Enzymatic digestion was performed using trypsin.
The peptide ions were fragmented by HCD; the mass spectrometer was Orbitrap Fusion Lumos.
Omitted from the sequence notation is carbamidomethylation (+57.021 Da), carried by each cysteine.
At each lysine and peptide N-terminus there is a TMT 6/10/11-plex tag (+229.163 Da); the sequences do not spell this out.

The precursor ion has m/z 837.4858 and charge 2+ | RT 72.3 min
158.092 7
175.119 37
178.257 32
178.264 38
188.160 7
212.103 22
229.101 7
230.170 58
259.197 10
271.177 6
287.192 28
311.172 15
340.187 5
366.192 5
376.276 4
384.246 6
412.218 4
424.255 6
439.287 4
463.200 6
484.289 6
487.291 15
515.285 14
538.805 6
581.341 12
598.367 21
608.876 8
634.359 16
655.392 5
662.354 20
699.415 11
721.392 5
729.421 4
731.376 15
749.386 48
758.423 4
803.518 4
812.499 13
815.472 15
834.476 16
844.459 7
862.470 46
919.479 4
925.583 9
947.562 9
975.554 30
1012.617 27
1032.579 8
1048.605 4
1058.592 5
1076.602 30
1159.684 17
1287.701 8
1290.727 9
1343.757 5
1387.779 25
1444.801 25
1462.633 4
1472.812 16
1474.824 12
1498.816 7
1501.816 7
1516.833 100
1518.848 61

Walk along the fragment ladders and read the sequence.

The uncharged mass of the precursor at m/z 837.4858 (2+) is 1672.957 Da.

For the y series, read from the C-terminus and start from water plus a proton (19.018):
y1 175.119: +156.101 = R
y ion 598.367: +423.248 = a stretch of undetermined residues
y ion 699.415: +101.048 = T
y ion 812.499: +113.084 = L/I
y ion 925.583: +113.084 = L/I
y ion 1012.617: +87.034 = S
y ion 1159.684: +147.067 = F
y ion 1290.727: +131.043 = M
y ion 1387.779: +97.052 = P
What remains between the final y ion and the whole peptide (MH+)? 286.19 = G with the terminal +229.16

Stepping through the b ions from the N-terminus, beginning from a proton (1.007):
b1 287.192: +286.185 = G with the terminal +229.16
b2 384.246: +97.054 = P
b3 515.285: +131.039 = M
b4 662.354: +147.069 = F
b5 749.386: +87.032 = S
b6 862.470: +113.084 = L/I
b7 975.554: +113.084 = L/I
b8 1076.602: +101.048 = T
b10 1287.701: +211.099 = tentatively N + P, order unknown
Taking water and the last b ion from MH+ leaves 368.25 = a stretch of undetermined residues

Given the precursor mass, the b ion at 1287.701 and the y ion at 175.119 break bonds that are 212.15 apart: tentatively L/I + V, order unknown

From these steps alone: GPMFSLLT(211.099 Da)(212.15 Da)R. Read L as L or I.

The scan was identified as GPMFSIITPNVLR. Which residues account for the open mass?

Gap 211.099 -> PN (211.096)
Gap 212.15 -> VL (212.152)
Whole peptide: calculated 1672.954 Da, measured 1672.957.

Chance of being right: 99%
What each peak is: y1-NH3+ = 158.092, y1+ = 175.119, internal PN = 212.103, internal PM = 229.101, tag ion = 230.170, a1+ = 259.197, y2-NH3+ = 271.177, b1+ = 287.192, internal PNV = 311.172, b2+ = 384.246, internal TPNV = 412.218, internal PNVL = 424.255, internal PMFS = 463.200, y4-NH3+ = 484.289, a3+ = 487.291, b3+ = 515.285, y5-NH3+ = 581.341, y5+ = 598.367, a4+ = 634.359, b4+ = 662.354, y6+ = 699.415, a5+ = 721.392, b5-H2O+ = 731.376, b5+ = 749.386, y7+ = 812.499, a6+ = 834.476, b6-H2O+ = 844.459, b6+ = 862.470, y8+ = 925.583, a7+ = 947.562, b7+ = 975.554, y9+ = 1012.617, a8+ = 1048.605, b8-H2O+ = 1058.592, b8+ = 1076.602, y10+ = 1159.684, b10+ = 1287.701, y11+ = 1290.727, y12+ = 1387.779